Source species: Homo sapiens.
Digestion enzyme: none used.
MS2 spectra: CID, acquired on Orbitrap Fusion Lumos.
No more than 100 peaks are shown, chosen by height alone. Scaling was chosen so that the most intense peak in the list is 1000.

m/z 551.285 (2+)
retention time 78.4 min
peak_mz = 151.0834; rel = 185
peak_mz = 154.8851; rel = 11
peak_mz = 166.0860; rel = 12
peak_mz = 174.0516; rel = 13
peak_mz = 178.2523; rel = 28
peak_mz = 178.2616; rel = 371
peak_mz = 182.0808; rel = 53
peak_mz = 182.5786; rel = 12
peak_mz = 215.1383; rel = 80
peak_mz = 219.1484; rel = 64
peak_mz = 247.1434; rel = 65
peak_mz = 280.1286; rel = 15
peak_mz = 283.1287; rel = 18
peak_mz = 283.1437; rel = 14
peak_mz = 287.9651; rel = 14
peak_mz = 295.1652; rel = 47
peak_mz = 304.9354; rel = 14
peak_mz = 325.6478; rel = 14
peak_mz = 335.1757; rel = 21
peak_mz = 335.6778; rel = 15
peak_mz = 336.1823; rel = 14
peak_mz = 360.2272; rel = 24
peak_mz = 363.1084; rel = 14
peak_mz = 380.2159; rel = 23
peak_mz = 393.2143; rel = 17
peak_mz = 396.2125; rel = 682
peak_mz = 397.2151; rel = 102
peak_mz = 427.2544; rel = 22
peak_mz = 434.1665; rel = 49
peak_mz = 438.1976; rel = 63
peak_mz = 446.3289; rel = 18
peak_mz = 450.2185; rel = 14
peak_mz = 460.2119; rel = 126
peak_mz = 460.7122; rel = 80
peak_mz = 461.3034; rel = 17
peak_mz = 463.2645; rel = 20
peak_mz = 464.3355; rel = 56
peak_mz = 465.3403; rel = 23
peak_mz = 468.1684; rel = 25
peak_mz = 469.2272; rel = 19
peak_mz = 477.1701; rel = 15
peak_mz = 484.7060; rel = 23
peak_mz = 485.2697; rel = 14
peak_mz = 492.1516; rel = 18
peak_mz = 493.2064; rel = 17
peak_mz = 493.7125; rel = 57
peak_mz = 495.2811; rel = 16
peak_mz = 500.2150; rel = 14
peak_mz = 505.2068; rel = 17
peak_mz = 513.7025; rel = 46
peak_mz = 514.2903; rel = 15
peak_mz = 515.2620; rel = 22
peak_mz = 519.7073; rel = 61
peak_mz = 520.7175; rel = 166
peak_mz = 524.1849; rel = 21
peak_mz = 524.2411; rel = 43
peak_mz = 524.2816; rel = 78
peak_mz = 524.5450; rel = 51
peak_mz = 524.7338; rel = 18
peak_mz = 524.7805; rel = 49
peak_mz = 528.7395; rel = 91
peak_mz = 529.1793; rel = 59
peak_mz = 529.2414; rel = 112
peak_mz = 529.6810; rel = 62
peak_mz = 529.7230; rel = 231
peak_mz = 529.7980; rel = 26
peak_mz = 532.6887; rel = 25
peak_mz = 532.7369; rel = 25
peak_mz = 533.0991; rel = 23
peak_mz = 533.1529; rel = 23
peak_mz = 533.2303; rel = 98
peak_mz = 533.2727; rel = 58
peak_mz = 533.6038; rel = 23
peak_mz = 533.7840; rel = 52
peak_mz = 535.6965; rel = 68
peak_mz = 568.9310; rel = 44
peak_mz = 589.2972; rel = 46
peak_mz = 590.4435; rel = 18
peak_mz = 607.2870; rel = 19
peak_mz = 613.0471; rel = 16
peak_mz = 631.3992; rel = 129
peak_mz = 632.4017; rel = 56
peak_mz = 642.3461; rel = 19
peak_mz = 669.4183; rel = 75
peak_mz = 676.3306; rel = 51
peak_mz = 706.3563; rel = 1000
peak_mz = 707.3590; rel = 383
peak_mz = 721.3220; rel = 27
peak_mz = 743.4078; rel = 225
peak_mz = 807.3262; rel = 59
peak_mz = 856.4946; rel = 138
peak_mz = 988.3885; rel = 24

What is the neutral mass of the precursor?
Neutral mass = 2 × (m/z − 1.00728) = 1100.555 Da.

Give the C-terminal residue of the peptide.
Y (tyrosine).

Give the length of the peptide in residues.
9 residues in total.

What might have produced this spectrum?
AYPQFVLTY
Estimated confidence: 99%
Other possibilities: nothing close

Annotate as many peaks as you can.
- y(1) +Y, 182.0808
- y(2) +T, 283.1287
- y(3) +L, 396.2125
- y(4) +V, 495.2811
- y(5) +F, 642.3461
- b(5), 607.2870
- b(6) +V, 706.3563
- internal FVL, 360.2272
- y(3) isotope, 397.2151
- b(6) isotope, 707.3590

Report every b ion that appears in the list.
b5 and b6.

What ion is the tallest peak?
The annotation at m/z 706.3563 is b(6), which stands for the first 6 residues (AYPQFV), charge 1+.

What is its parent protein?
Doublecortin domain-containing protein 1 (DCDC1, M0R2J8), residues 767 to 775.